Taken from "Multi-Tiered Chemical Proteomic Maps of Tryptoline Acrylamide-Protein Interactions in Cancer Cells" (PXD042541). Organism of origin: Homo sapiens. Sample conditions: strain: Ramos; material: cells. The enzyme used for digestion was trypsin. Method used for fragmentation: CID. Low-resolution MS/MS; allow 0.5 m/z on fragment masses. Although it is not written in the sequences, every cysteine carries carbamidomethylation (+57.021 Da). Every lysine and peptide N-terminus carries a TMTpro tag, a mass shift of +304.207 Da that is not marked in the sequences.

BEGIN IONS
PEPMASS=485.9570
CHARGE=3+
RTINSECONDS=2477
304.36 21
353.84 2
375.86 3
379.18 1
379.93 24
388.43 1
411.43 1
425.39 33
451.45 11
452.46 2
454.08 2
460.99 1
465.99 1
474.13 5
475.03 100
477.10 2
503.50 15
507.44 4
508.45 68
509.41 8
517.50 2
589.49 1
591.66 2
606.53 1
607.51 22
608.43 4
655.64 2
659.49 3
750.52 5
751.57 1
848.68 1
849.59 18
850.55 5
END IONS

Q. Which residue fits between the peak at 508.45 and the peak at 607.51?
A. Taking the difference yields 99.06, in agreement with valine (V), residue mass 99.07.

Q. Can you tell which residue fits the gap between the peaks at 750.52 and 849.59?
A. The gap comes to 99.07. The residue that fits is valine (V), residue mass 99.07.

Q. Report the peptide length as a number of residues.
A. Length: 8 residues.

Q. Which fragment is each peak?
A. y1 at 451.45, y2 at 508.45, y3 at 607.51, y3²⁺ at 304.36, b4 at 750.52, b4²⁺ at 375.86, b5 at 849.59, b5²⁺ at 425.39, b6²⁺ at 475.03, b7²⁺ at 503.50, y1 isotope at 452.46, y2 isotope at 509.41, y3 isotope at 608.43, b4 isotope at 751.57, b5 isotope at 850.55

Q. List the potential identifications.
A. VADCVVGK - fairly high, 90%; else CDVAVVGK - very low, 5%

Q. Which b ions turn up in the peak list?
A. b4, b5, b6 and b7.

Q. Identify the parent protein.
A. Cell division cycle-associated protein 2 (CDCA2, Q69YH5), residues 277 to 284.

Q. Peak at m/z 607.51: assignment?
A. mz=607.51; ion=y3; description=the last 3 residues (VGK), charge 1+

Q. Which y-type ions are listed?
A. y1, y2 and y3.